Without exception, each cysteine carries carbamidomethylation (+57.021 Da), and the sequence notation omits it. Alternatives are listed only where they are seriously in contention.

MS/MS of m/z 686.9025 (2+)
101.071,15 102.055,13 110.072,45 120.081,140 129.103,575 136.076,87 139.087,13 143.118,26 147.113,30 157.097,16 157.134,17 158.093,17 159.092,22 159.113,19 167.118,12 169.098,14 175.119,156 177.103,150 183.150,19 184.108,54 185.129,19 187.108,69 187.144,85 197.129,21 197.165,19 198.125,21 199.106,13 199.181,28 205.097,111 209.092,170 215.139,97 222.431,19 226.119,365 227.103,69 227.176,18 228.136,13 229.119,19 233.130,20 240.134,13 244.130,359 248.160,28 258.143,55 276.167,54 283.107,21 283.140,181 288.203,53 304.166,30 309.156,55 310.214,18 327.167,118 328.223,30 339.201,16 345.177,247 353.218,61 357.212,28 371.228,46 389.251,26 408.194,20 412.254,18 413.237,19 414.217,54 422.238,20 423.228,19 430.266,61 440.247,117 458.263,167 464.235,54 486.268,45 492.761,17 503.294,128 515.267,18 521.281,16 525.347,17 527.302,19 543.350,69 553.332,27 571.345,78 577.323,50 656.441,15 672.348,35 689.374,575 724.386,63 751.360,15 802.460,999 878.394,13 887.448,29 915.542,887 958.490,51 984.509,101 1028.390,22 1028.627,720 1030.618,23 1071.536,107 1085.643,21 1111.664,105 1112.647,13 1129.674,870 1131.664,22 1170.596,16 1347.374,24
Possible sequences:
1. DKTLIIWNLTR (0.99)
Modifications: none
Theoretical neutral mass: 1371.7874 Da
Backbone bonds with an ion: 9 of 10
Order not shown by the fragments: D1-K2
Fragment matches: 158.093 y1-NH3, 159.092 Imm-W, 175.119 y1, 187.144 TL-CO internal, 197.129 TL-H2O internal, 199.181 LI-CO internal, 215.139 TL internal, 226.119 b2-H2O, 227.103 b2-NH3, 227.176 LI internal, 228.136 NL internal, 244.130 b2, 276.167 y2, 310.214 TLI-H2O internal, 327.167 b3-H2O, 328.223 TLI internal, 345.177 b3, 389.251 y3, 414.217 IWN internal, 430.266 a4, 440.247 b4-H2O, 458.263 b4, 486.268 y4-NH3, 503.294 y4, 527.302 IIWN internal, 543.350 a5, 553.332 b5-H2O, 571.345 b5, 672.348 y5-NH3, 689.374 y5, 802.460 y6, 915.542 y7, 1028.627 y8, 1111.664 y9-H2O, 1112.647 y9-NH3, 1129.674 y9

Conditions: The material is from Verticillium dahliae JR2. The sample: strain: JR2; material: mycelium; medium: potato dextrose medium; time: 72 h growth; extract: GFP-Trap affinity pull-down. Protein digestion was performed with trypsin. These spectra were measured on Q Exactive HF. The software merged each recognised isotope cluster into one peak at charge 1.